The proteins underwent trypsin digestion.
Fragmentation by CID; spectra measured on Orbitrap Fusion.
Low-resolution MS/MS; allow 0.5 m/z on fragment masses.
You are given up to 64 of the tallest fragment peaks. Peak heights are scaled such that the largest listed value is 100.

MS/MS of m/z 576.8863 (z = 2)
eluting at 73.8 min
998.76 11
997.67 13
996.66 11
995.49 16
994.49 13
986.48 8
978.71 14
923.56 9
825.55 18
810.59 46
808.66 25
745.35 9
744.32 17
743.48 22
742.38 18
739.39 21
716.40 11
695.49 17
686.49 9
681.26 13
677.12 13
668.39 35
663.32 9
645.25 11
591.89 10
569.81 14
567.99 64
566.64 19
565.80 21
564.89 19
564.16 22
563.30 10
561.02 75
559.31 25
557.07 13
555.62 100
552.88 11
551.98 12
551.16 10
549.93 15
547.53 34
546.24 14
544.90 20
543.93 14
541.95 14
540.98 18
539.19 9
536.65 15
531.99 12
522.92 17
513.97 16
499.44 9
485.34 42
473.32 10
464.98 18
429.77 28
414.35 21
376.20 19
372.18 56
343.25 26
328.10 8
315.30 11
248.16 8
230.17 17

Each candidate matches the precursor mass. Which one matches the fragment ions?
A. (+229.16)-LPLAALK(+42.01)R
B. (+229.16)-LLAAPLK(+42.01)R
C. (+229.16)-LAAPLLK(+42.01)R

(+229.16)-LAAPLLK(+42.01)R, option C. The matched b and y ions number 5 for A, 6 for B and 9 for C.

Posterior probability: 99%
Assigned peaks:
567.99,precursor-H2O++
810.59,y_7
485.34,b_3
668.39,y_5
343.25,b_1
808.66,b_6
414.35,b_2
739.39,y_6
695.49,b_5
978.71,b_7
315.30,a_1